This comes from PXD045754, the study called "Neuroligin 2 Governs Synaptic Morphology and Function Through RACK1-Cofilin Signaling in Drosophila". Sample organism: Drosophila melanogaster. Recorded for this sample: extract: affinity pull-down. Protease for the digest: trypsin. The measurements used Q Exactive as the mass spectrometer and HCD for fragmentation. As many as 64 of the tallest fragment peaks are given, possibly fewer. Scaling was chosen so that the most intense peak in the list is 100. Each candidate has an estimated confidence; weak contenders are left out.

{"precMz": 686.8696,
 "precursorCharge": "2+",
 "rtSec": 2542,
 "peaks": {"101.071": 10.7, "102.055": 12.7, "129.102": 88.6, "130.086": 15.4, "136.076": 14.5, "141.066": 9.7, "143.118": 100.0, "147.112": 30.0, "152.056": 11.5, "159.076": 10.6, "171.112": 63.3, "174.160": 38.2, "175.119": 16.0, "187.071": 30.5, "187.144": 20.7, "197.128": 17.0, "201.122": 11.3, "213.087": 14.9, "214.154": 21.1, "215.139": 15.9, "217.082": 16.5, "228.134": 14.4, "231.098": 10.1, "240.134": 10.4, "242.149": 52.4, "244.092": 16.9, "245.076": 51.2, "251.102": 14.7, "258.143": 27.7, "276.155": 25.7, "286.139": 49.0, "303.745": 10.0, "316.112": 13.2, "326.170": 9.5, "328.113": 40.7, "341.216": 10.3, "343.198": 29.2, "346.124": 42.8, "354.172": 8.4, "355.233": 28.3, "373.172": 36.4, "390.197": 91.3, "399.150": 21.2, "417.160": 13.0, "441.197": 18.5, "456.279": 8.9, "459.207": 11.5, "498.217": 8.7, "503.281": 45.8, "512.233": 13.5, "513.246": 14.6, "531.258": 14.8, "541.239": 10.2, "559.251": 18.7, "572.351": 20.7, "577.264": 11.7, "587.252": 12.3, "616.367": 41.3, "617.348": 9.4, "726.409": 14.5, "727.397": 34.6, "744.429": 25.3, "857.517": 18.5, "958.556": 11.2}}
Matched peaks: y1+ (147.112); y2+ (276.155); y3+ (390.197); y4+ (503.281); y5+ (616.367); y6+ (744.429); y7+ (857.517); y8+ (958.556); b2+ (171.112); b3+ (286.139); y1-H2O+ (129.102); y1-NH3+ (130.086); y3-NH3+ (373.172); y6-H2O+ (726.409); y6-NH3+ (727.397); b5-H2O+ (498.217); a2+ (143.118); a3+ (258.143); int AD-CO (159.076); int AD (187.071); int TI-CO (187.144); int TI-H2O (197.128); int ET-H2O (213.087); int IQ-CO (214.154); int TI (215.139); int DE-CO (217.082); int IN (228.134); int ET (231.098); int IQ (242.149); int NE (244.092); int DE (245.076); int ADE (316.112); int DET-H2O (328.113); int LIN (341.216); int TIQ (343.198); int DET (346.124); int IQL (355.233); int ADET (417.160); int TIQL (456.279); int DETI (459.207); Imm-Q (101.071); Imm-E (102.055)
Best candidate: VADETIQLINEK 99%
Formula: C59H101N15O22; Calculated mass: 1371.7246 Da; Error: +0.1 ppm; Protein match: Karst, isoform E (kst, A8JNJ6); Protein positions: 3366-3377; Protein's organism: Drosophila melanogaster; Order not fixed by the main ion series: V1-A2